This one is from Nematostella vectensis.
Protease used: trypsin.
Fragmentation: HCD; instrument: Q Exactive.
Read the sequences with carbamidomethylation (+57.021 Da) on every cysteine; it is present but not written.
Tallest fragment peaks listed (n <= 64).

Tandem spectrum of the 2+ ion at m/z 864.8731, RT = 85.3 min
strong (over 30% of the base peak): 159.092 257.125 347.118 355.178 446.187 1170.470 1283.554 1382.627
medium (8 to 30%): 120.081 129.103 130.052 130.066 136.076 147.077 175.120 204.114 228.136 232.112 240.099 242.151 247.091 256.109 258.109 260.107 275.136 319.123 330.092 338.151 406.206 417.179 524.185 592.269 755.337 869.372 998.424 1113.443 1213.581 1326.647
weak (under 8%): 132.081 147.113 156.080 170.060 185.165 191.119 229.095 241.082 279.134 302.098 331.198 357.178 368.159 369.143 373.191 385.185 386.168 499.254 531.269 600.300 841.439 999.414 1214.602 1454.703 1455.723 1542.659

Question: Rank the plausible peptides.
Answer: WCVIGDENYGEGSSR
Confidence: 0.99

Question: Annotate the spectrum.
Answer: 1170.470 y11+ | 347.118 b2+ | 1283.554 y12+ | 446.187 b3+ | 159.092 imm. W | 1382.627 y13+ | 319.123 a2+ | 592.269 y6+ | 998.424 y9+ | 406.206 y4+ | 1113.443 y10+ | 260.107 internal CV | 869.372 y8+ | 755.337 y7+ | 136.076 imm. Y | 175.120 y1+ | 232.112 internal CV-CO | 302.098 internal GDE | 1542.659 y14+ | 373.191 internal CVI

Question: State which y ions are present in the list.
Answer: y1, y4, y6, y7, y8, y9, y10, y11, y12, y13 and y14.

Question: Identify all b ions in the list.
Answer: b2 and b3.

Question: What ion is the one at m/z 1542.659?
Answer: That peak, m/z 1542.659, is y14+: the last 14 residues (CVIGDENYGEGSSR), charge 1+.

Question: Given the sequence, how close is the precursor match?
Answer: The calculated m/z comes out at 864.8678, for an error of +6.2 ppm.